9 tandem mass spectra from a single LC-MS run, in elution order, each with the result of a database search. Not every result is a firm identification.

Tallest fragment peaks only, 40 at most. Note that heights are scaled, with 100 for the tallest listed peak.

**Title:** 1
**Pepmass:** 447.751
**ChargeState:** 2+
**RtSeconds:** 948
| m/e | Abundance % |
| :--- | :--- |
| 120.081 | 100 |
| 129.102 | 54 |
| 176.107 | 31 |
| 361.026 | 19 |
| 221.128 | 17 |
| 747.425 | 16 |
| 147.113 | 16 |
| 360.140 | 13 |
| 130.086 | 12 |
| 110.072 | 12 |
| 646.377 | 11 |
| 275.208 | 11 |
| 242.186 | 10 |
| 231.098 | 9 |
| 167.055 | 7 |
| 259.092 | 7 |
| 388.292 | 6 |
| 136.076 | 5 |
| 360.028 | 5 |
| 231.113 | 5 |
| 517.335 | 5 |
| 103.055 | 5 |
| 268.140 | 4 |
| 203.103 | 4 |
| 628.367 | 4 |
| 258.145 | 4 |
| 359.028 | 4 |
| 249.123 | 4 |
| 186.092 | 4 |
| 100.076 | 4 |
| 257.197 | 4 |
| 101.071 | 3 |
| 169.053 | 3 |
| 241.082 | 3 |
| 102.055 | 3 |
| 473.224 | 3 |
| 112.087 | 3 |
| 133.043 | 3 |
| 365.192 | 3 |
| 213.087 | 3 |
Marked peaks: y1 +K 147.113, y2 +K 275.208, y3 +L 388.292, y4 +E 517.335, y5 +E 646.377, y6 +T 747.425, b2 +FT 249.123, y1-H2O 129.102, y1-NH3 130.086, y2-H2O 257.197, y5-H2O 628.367, b2-H2O 231.113, a2 221.128, int TE-CO 203.103, int TE-H2O 213.087, int TE 231.098, int EE-H2O 241.082, int LK 242.186, int EE 259.092, int TEE 360.140, int TEEL 473.224, immonium E 102.055, immonium F 120.081
Proposed sequence: FTEELKK [highly likely, 90%]; alternatively TFEELKK [less likely, 5%]
The fragments do not clearly separate these candidates.
Modifications: none
Bond coverage: 6 of 6
Neutral mass: 893.487 Da

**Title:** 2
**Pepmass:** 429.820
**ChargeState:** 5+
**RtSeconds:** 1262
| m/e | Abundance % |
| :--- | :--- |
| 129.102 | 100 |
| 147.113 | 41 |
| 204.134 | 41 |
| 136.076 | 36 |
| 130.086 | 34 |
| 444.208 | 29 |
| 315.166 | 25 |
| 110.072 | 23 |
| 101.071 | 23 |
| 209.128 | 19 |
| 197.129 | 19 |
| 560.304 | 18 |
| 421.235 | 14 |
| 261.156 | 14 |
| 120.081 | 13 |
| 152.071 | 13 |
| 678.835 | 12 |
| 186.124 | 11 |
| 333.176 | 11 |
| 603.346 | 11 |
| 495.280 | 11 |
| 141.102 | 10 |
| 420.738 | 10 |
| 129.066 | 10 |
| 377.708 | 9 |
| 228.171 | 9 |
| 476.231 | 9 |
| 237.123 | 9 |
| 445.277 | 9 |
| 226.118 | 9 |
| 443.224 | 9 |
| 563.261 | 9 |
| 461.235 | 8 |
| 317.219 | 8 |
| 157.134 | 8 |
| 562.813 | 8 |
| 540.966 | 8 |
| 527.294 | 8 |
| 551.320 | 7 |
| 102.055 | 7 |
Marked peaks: y1 +K 147.113, y2 +N 261.156, y4 +AL 445.277, b11++ 678.835, y1-H2O 129.102, y1-NH3 130.086, immonium Q 101.071, immonium E 102.055, immonium H 110.072
Proposed sequence: TSQLRRHMQMSSQEALNK [about even, 60%]
Neutral mass: 2144.064 Da

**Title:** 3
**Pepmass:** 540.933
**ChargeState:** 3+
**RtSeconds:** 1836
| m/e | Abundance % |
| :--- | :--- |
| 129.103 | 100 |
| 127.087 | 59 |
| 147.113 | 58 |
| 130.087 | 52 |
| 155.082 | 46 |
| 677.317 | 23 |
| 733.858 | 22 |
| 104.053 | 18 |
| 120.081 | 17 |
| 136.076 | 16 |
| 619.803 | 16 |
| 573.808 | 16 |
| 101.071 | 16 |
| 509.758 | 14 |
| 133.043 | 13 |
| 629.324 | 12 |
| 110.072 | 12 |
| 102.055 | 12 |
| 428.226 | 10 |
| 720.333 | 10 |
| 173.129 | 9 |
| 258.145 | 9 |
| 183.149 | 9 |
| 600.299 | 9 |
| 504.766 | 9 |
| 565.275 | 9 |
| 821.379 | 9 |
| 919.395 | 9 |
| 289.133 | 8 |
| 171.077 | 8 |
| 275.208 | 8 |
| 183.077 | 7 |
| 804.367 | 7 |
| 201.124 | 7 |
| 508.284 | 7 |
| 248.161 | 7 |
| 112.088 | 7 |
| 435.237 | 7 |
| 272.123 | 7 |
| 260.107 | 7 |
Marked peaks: none made
Proposed sequence: none found
Neutral mass: 1619.777 Da

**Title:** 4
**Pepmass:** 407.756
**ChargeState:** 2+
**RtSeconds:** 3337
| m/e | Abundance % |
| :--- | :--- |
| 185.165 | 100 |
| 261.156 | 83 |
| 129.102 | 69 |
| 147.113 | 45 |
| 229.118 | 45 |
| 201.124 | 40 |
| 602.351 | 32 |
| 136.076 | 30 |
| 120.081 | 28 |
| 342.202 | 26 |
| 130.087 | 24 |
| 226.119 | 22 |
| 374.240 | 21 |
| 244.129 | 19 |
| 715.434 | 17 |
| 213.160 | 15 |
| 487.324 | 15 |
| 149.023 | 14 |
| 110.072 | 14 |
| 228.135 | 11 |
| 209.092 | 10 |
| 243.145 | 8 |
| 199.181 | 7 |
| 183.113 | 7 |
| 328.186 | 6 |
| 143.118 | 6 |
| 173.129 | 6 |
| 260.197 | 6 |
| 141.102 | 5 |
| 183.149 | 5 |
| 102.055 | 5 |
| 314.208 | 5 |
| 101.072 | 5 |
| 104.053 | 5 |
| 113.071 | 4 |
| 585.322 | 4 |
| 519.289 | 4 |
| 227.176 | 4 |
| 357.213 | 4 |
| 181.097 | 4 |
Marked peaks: y1 +K 147.113, y2 +N 261.156, y3 +I 374.240, y4 +I 487.324, y5 +D 602.351, y6 +I 715.434, b2 +VI 213.160, b3 +D 328.186, y1-H2O 129.102, y1-NH3 130.087, y2-H2O 243.145, y2-NH3 244.129, y3-NH3 357.213, y5-NH3 585.322, a2 185.165, int II-CO 199.181, int ID-CO 201.124, int II 227.176, int IN 228.135, int ID 229.118, int IDI 342.202
Proposed sequence: VIDIINK [highly likely, 90%]; alternatively VLDLINK [less likely, 5%]
The sequence fits with Ile and with Leu.
Modifications: none
Bond coverage: 6 of 6
Neutral mass: 813.497 Da

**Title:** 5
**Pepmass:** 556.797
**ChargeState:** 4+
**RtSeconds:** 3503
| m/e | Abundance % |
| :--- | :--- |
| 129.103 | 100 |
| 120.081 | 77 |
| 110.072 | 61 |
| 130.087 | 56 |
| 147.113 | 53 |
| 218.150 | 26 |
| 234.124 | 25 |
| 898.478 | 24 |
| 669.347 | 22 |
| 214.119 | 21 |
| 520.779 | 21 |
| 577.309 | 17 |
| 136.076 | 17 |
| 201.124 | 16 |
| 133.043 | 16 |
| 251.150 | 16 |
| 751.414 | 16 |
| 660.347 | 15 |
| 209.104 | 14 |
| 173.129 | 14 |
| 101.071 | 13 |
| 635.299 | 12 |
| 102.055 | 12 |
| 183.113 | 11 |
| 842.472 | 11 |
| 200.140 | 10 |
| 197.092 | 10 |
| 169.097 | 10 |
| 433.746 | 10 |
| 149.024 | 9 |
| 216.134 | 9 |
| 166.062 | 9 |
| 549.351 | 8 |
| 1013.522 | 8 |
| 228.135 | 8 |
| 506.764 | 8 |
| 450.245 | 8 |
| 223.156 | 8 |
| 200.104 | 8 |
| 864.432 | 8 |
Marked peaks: none made
Proposed sequence: unidentified
Neutral mass: 2223.159 Da

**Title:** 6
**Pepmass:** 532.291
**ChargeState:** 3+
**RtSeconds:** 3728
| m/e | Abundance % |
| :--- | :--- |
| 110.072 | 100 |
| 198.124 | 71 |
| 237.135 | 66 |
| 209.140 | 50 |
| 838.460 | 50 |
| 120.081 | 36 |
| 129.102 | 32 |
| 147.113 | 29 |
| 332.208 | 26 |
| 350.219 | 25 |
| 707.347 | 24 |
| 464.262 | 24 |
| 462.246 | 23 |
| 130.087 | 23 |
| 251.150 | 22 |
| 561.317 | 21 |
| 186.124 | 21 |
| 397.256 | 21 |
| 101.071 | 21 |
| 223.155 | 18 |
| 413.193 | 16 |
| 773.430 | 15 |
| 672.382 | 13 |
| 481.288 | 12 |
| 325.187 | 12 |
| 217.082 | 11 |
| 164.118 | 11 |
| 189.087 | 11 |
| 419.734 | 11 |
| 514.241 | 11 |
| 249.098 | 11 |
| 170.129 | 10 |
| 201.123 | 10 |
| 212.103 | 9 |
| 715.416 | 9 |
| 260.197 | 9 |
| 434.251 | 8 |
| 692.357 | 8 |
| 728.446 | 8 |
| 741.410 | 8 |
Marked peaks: none made
Proposed sequence: none found
Neutral mass: 1593.851 Da

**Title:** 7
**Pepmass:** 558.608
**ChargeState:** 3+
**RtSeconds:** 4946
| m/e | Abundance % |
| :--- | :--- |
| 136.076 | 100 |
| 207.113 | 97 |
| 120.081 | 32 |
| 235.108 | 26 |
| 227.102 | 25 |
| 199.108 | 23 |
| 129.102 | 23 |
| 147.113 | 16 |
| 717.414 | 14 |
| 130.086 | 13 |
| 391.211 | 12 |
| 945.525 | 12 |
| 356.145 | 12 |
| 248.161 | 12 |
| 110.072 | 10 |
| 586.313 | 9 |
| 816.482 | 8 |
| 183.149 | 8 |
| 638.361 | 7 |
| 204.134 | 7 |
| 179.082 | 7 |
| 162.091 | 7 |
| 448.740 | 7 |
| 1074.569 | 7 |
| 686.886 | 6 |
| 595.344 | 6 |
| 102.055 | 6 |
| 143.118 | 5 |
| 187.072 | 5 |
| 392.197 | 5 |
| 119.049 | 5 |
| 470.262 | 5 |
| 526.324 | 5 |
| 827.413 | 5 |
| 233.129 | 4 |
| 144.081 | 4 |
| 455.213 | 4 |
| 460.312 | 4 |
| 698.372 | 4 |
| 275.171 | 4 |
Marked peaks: none made
Proposed sequence: no confident match
Neutral mass: 1672.802 Da

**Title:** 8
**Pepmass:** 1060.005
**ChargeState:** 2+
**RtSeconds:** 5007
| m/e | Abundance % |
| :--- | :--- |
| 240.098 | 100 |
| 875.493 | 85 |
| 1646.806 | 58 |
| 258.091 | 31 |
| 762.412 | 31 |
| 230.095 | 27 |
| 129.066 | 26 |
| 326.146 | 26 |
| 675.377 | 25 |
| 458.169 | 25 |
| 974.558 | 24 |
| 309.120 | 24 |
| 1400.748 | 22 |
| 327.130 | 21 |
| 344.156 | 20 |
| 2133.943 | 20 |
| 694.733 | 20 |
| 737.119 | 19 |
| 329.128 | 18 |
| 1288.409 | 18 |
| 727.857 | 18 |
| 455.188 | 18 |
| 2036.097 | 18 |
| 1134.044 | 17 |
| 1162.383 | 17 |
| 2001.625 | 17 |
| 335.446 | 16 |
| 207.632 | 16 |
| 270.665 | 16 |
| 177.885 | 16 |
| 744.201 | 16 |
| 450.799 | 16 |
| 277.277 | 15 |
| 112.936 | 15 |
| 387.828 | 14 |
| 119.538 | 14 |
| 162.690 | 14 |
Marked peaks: y7 675.377, y8 +S 762.412, y9 +L 875.493, y10 +V 974.558, y16 1646.806, b2-H2O 240.098, b3-H2O 327.130, b4-H2O 455.188, int QSQ-H2O 326.146, int PC[Carbamidomethyl]A 329.128, int QSQ 344.156, int PC[Carbamidomethyl]AE 458.169
Proposed sequence: EQSQPC[Carbamidomethyl]AENTVLSSGLTAAR [highly likely, 90%]
Modifications: carbamidomethylation on C6
Bond coverage: 5 of 19
Neutral mass: 2117.995 Da

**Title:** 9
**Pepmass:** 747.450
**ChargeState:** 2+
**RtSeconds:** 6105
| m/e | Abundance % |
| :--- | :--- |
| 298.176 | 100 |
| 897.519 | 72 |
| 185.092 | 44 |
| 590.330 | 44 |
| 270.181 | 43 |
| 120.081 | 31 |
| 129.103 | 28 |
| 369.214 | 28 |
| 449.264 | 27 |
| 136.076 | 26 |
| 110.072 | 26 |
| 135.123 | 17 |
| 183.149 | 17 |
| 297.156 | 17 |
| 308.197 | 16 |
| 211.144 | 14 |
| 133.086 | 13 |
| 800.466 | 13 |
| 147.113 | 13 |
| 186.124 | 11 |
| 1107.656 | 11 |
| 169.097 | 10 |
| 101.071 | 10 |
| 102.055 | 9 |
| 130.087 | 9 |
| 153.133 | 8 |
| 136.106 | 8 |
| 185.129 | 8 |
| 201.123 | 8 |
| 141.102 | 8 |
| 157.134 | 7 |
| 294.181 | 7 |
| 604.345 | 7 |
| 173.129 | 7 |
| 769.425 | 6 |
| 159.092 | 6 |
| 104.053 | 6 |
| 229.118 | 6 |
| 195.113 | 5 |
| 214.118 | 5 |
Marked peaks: none made
Proposed sequence: unidentified
Neutral mass: 1492.885 Da

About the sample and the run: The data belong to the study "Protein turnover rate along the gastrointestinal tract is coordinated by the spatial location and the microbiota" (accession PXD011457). The sample under study is from Mus musculus. The study measures protein turnover and expression of intestinal epithelial cell proteins in mice by in vivo stable isotope labelling over time. Five intestinal segments are compared, and germ-free mice are compared with conventionally raised mice. Experimental condition: fraction: SAX fraction pH 11. Digestion: trypsin. Ion dissociation was performed by HCD.